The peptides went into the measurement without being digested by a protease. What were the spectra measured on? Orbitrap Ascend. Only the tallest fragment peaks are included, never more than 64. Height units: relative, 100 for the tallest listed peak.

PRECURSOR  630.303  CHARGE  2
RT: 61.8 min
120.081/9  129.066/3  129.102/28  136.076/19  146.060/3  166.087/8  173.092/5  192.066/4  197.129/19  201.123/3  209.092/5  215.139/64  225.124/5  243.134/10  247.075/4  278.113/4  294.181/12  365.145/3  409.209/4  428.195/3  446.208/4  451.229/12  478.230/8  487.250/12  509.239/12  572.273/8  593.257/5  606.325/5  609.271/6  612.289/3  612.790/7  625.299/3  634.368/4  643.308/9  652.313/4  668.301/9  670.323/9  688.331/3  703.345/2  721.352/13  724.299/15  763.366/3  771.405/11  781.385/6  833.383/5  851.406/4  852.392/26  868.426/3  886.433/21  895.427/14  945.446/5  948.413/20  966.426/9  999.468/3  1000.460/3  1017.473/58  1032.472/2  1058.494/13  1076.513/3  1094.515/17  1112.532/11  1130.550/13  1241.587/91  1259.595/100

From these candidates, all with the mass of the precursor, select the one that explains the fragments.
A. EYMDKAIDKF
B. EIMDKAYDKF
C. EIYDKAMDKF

B: EIMDKAYDKF.

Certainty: very high
Fragment annotation: {"120.081": "Imm-F", "136.076": "Imm-Y", "166.087": "y1", "215.139": "a2", "225.124": "b2-H2O", "243.134": "b2", "247.075": "internal MD", "294.181": "y2", "409.209": "y3", "446.208": "internal MDKA", "478.230": "internal DKAY", "509.239": "y8^2+", "572.273": "y4", "625.299": "y5-H2O", "643.308": "y5", "670.323": "b6-H2O", "688.331": "b6", "771.405": "y6", "833.383": "b7-H2O", "851.406": "b7", "868.426": "y7-H2O", "886.433": "y7", "948.413": "b8-H2O", "966.426": "b8", "999.468": "y8-H2O", "1017.473": "y8", "1076.513": "b9-H2O", "1094.515": "b9", "1130.550": "y9", "1259.595": "prec"}